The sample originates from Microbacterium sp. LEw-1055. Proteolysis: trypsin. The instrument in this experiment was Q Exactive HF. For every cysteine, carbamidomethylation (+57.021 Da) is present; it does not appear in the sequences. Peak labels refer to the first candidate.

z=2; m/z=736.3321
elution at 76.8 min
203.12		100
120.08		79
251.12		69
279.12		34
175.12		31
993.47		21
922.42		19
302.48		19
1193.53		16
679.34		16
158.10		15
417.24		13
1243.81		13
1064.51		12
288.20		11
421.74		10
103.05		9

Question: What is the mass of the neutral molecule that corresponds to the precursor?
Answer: By the relation M = (m/z − 1.00728) × 2, M is 1470.650 Da.

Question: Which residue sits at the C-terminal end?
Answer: Arginine, i.e. R.

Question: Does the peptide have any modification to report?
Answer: No, there is none to report.

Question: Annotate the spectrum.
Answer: 120.08: F immonium, 251.12: a2, 279.12: b2, 175.12: y1, 993.47: y9, 922.42: y8, 1193.53: y11, 679.34: y5, 417.24: y3, 1064.51: y10, 288.20: y2

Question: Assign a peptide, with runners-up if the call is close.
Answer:
- FMEAAGADFDELR (0.99)